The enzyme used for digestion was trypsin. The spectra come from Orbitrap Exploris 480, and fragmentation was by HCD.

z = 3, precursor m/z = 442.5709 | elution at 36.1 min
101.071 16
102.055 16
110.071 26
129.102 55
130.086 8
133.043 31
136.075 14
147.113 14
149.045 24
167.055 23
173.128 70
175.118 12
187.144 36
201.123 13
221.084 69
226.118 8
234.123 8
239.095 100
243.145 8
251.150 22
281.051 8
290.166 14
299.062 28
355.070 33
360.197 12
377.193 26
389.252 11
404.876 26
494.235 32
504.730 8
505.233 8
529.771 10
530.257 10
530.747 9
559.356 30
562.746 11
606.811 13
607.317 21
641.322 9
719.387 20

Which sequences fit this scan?
LHQDIC(cam)GINKK [99%]

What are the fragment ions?
| m/z | ion |
|---|---|
| 101.071 | imm Q |
| 110.071 | imm H |
| 129.102 | y_1-18 |
| 130.086 | y_1-17 |
| 133.043 | imm C(cam) |
| 147.113 | y_1 |
| 251.150 | b_2 |
| 360.197 | y_6^2 |
| 389.252 | y_3 |
| 404.876 | y_10^3 |
| 494.235 | b_4 |
| 529.771 | y_9-17^2 |
| 559.356 | y_5 |
| 606.811 | y_10^2 |
| 607.317 | b_5 |
| 719.387 | y_6 |